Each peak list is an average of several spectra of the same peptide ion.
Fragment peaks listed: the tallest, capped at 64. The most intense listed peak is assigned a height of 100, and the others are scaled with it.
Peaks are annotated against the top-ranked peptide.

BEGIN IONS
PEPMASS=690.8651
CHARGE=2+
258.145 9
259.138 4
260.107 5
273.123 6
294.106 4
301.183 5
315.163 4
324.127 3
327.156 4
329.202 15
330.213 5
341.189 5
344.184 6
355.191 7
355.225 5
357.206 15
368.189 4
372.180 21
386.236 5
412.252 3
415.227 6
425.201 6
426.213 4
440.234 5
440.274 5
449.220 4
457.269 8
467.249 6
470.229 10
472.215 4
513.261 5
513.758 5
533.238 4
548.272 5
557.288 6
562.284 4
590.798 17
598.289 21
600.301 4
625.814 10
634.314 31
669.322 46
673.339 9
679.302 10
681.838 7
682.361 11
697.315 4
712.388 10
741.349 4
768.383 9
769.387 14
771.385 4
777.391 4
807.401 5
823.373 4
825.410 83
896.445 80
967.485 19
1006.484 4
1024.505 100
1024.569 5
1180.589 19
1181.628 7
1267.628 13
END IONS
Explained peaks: {"y(3)+ +GHK": 341.189, "y(4)+ +E": 470.229, "y(6)+ +GA": 598.289, "y(7)+ +A": 669.322, "y(8)+ +V": 768.383, "y(9)+ +G": 825.410, "y(10)+ +A": 896.445, "y(11)+ +A": 967.485, "y(12)+ +G": 1024.505, "y(13)++ +V": 562.284, "y(14)+ +G": 1180.589, "y(14)++": 590.798, "y(15)+ +S": 1267.628, "y(15)++": 634.314, "b(4)+": 357.206, "b(9)+": 712.388, "y(9)-H2O+": 807.401, "y(12)-H2O+": 1006.484, "int(EGH)": 324.127}
Best hit: ISGVGAAGVAGAEGHK - 0.99
Mods: none | Theoretical neutral mass: 1379.7157 Da | Share of listed intensity explained: 64% | Bonds covered: 12 of 15 | Order not fixed by the main ion series: G11-A12, G14-K16

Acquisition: The sample originates from Zea mays. Fragmentation used: CID.